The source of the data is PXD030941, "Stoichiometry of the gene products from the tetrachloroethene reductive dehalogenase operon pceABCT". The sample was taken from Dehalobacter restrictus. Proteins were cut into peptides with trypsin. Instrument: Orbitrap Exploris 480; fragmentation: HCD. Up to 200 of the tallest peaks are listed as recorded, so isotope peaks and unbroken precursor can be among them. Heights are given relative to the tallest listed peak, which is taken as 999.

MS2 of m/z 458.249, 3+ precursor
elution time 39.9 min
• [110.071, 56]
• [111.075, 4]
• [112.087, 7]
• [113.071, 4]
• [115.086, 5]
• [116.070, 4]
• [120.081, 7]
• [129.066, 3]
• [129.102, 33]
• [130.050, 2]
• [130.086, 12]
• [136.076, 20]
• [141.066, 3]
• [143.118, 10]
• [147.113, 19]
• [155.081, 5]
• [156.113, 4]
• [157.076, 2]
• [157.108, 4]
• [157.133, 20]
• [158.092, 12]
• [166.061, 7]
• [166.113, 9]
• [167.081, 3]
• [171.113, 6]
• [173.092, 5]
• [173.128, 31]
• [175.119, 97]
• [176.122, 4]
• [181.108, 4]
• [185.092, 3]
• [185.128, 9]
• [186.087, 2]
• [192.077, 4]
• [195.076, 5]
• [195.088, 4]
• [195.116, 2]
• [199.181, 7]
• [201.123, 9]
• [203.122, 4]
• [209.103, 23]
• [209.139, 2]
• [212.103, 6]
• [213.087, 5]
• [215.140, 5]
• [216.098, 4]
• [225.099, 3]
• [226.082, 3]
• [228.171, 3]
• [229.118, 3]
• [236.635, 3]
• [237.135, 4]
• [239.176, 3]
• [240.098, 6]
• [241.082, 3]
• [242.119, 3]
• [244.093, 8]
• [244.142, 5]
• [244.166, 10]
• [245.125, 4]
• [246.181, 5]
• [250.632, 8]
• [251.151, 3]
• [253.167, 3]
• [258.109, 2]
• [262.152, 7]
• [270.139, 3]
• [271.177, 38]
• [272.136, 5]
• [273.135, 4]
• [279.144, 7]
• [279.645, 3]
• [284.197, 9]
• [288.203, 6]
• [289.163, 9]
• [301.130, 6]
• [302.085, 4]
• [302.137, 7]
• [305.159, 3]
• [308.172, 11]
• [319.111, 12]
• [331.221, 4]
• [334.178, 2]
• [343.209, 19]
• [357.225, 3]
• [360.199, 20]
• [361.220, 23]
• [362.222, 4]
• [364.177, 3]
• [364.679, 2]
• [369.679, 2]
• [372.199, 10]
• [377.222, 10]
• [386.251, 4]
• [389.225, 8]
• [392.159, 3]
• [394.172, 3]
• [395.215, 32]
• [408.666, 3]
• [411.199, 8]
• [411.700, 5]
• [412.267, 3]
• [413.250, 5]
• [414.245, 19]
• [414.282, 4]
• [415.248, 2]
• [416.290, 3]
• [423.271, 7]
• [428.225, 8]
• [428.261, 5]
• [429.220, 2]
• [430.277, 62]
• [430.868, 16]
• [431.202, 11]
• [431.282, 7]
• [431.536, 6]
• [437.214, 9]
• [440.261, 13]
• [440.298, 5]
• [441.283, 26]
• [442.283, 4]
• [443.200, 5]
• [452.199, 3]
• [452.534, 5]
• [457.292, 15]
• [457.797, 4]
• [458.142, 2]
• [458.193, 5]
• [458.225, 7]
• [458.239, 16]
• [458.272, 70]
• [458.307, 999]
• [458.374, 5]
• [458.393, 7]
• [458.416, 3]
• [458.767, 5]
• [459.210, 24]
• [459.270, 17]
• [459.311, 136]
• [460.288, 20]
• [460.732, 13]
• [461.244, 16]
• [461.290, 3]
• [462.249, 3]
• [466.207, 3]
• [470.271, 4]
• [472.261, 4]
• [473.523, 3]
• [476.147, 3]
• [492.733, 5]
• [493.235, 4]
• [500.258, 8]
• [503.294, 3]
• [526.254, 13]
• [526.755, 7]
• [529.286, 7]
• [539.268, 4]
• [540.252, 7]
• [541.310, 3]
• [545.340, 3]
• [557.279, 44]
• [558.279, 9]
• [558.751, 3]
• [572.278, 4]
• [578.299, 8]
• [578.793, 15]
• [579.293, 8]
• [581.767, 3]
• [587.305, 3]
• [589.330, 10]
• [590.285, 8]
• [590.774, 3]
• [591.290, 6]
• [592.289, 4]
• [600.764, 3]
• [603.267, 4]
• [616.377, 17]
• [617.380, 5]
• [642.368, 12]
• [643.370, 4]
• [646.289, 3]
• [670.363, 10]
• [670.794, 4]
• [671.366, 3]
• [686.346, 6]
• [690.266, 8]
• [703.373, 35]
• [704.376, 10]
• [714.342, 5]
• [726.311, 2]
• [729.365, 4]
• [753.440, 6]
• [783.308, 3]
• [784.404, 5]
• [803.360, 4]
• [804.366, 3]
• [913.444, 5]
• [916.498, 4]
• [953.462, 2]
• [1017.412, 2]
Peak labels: 175.119: y1 | 262.152: y2 | 361.220: y3 | 460.288: y4 | 589.330: y5 | 703.373: y6 | 244.142: b2 | 372.199: b3 | 500.258: b4 | 250.632: b4^2 | 557.279: b5 | 279.144: b5^2 | 670.363: b6 | 784.404: b7 | 913.444: b8 | 157.108: y1-H2O | 158.092: y1-NH3 | 245.125: y2-NH3 | 343.209: y3-H2O | 686.346: y6-NH3 | 242.119: b4-NH3^2 | 539.268: b5-H2O | 540.252: b5-NH3 | 270.139: b5-H2O^2 | 472.261: a4 | 529.286: a5 | 642.368: a6 | 112.087: imm. R-NH3 | 176.122: y1 13C | 279.645: b5^2 13C | 362.222: y3 13C | 461.290: y4 13C | 558.279: b5 13C | 643.370: a6 13C | 671.366: b6 13C | 704.376: y6 13C
Match: RSQQGINEVVSR (near certain)
Mods: none | Formula: C55H97N21O20 | Monoisotopic mass: 1371.7219 Da | Explained intensity: 15% | Taxon: Dehalobacter restrictus | Measured neutral mass: 1371.725 Da